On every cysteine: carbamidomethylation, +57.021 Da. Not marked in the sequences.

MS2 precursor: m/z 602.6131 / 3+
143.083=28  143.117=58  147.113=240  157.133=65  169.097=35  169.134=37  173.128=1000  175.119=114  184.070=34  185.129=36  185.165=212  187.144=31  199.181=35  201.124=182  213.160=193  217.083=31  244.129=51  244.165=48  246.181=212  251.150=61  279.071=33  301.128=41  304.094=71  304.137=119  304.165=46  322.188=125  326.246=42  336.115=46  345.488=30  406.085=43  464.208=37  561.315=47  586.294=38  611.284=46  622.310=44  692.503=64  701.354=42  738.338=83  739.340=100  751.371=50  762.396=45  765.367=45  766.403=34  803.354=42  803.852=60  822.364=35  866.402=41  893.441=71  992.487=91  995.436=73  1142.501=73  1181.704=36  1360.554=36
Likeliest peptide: SIYGDKFEDENFDVK (very strong, 99%)
Formula: C81H116N18O29; Monoisotopic mass: 1804.8156 Da; Matched intensity: 46%; Backbone bonds with an ion: 8 of 14; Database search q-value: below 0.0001; From protein: E3 SUMO-protein ligase RanBP2 (RANBP2, P48820); Taxon: Bos taurus; Measured neutral mass: 1804.817 Da; Stretches of unproven order: S1-I2, Y3-K6, N11-D13
Fragment assignments: 173.13: a2, 147.11: y1, 246.18: y2, 201.12: b2, 1142.50: y9, 995.44: y8, 803.85: y13++ iso1, 244.13: DK internal, 751.37: y6, 622.31: y5, 803.35: y13++, 866.40: y7

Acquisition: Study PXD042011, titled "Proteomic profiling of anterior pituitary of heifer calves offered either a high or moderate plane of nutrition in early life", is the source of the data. Sample origin: Bos taurus. The sample: material: anterior pituitary; time: 21 weeks of age. Digestion: trypsin. Fragmentation: HCD; instrument: Q Exactive HF.